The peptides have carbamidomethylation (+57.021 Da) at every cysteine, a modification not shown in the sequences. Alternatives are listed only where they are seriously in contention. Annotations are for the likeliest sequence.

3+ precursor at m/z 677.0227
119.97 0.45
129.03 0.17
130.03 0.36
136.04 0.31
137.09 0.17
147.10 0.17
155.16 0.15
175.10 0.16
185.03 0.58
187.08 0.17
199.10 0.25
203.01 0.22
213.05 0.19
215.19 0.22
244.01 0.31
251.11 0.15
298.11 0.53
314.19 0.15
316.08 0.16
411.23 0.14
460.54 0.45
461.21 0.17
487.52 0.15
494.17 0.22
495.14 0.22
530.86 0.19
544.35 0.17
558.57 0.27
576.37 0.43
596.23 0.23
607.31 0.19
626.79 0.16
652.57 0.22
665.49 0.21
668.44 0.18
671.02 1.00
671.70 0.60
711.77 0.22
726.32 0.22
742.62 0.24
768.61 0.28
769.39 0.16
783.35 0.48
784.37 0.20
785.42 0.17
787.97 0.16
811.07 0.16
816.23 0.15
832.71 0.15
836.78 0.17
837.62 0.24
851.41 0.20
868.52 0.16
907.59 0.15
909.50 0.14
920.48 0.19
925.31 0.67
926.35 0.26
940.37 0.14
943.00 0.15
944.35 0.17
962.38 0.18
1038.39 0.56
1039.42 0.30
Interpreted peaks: y1 +K 147.10, y6 726.32, y7 +G 783.35, y8 +H 920.48, y8^2 460.54, y12^2 711.77, y13^2 +I 768.61, y14^2 +H 836.78, y14^3 558.57, y15^3 +L 596.23, b2 +EN 244.01, b4 +LH 494.17, b5 +I 607.31, b8 +LEL 962.38, b11^2 +FHG 652.57, b15^2 868.52, y1-H2O 129.03, precursor-H2O^3 671.02, imm F 119.97, imm Y 136.04, y7 isotope 784.37
What it could be:
1. ENLHILELFHGPTYAFK - confident
Modifications: none; Chemical formula: C97H141N23O25; Intensity explained: 37%; Backbone bonds with an ion: 10 of 16; Source protein: Threonine synthase (THR4, P16120); Neutral mass: 2028.046 Da; Order taken from the database: E1-N2, L6-L8, P12-A15

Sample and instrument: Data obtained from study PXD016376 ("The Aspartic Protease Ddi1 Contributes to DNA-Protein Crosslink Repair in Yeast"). The sample under study is from Saccharomyces cerevisiae. The study asks whether the conserved aspartic protease Ddi1 helps repair DNA-protein crosslinks in budding yeast. Chromatin from yeast lacking WSS1 and DDI1, complemented with either wild-type DDI1 or the protease-dead ddi1-D220A and treated with hydroxyurea, was compared by SILAC proteomics. Chromatin pellets in 8 M urea, reduced/alkylated, Benzonase plus LysC then trypsin digestion, C18 desalting; 50 cm C18 nano-LC (nLC1000) on Orbitrap Fusion, HCD/EThcD fragmentation, ion-trap MS/MS, SILAC quantification. Digested with trypsin. Instrument: Orbitrap Fusion (fragmentation by HCD). Fragment tolerance: 0.5 m/z.